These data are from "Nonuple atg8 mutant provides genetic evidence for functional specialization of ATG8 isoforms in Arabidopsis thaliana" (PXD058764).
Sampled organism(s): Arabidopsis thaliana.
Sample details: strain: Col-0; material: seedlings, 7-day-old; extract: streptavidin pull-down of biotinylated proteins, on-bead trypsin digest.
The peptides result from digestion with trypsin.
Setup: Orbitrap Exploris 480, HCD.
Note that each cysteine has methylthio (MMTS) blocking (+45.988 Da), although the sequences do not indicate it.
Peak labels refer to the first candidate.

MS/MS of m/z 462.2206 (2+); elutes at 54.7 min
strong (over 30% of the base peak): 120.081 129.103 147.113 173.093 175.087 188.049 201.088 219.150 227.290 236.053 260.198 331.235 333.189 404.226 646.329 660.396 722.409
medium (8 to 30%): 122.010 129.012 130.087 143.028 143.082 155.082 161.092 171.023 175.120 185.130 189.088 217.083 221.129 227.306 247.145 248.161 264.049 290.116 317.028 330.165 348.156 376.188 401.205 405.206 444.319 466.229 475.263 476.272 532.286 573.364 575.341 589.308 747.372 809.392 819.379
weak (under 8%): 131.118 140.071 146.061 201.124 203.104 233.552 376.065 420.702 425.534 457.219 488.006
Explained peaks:
mz,ion
147.113,y1 +K
260.198,y2 +L
331.235,y3 +A
444.319,y4 +I
573.364,y5 +E
660.396,y6 +S
809.392,y7 +C
264.049,b2 +NC
129.103,y1-H2O
130.087,y1-NH3
236.053,a2
330.165,internal SEI
401.205,internal SEIA
Plausible peptides:
  NCSEIALK - 99%
Mods: only the fixed ones
Elemental formula: C37H66N10O13S2
Calculated monoisotopic mass: 922.4252 Da
Share of listed intensity explained: 29%
Bonds covered: 7 of 7
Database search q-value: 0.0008
Measured neutral mass: 922.427 Da
Order not shown by the fragments: none